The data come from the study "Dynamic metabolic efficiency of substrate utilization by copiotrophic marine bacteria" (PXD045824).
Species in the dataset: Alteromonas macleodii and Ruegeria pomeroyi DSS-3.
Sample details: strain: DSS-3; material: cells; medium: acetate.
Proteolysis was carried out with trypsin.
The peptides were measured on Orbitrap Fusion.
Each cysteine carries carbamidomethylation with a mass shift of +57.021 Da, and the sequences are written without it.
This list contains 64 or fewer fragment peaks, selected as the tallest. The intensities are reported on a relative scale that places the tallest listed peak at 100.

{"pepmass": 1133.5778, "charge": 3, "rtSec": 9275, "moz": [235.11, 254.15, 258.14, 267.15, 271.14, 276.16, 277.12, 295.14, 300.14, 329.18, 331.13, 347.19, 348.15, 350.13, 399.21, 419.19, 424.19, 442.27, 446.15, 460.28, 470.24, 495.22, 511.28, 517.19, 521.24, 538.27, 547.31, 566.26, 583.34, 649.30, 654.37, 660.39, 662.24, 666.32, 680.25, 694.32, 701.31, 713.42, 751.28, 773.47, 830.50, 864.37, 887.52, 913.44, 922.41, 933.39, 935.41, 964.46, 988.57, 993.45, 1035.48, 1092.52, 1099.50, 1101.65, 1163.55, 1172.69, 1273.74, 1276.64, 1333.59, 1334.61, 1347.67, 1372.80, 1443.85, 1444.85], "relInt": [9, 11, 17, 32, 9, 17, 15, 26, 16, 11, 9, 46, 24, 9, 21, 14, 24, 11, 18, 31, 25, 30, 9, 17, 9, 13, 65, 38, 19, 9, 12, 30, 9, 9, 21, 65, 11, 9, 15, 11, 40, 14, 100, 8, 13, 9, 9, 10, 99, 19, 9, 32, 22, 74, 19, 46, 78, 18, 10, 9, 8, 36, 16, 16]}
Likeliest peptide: FFEAAQPMAVAIASGDADYAVTAITGGLISLAEK
How sure: 0.99
Mods: none | Elemental formula: C153H240N36O49S | Calculated monoisotopic mass: 3397.7116 Da | Precursor mass error: +0.0 ppm | Matched intensity: 83% | Cleavages seen: 25 of 33 | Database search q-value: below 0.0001 | Protein match: Sulfonate ABC transporter, periplasmic sulfonate-binding protein (SPO3620, Q5LME3) | Measured neutral mass: 3397.712 Da
Fragment annotation: y2 +EK = 276.16, y3 +A = 347.19, y4 +L = 460.28, y5 +S = 547.31, y6 +I = 660.39, y7 +L = 773.47, y8 +G = 830.50, y9 +G = 887.52, y10 +T = 988.57, y11 +I = 1101.65, y12 +A = 1172.69, y13 +T = 1273.74, y14 +V = 1372.80, y15 +A = 1443.85, b2 +FF = 295.14, b3 +E = 424.19, b4 +A = 495.22, b5 +A = 566.26, b6 +Q = 694.32, b8 +PM = 922.41, b9 +A = 993.45, b10 +V = 1092.52, b11 +A = 1163.55, b12 +I = 1276.64, b13 +A = 1347.67, y2-H2O = 258.14, y3-H2O = 329.18, y4-H2O = 442.27, y15-H2O²⁺ = 713.42, a2 = 267.15, a5 = 538.27, a6 = 666.32, int YA = 235.11, int AAQ = 271.14, int FE = 277.12, int PMA = 300.14, int ASGD = 331.13, int FEA = 348.15, int ADY = 350.13, int PMAV = 399.21, int FEAA = 419.19, int PMAVA = 470.24, y15+i = 1444.85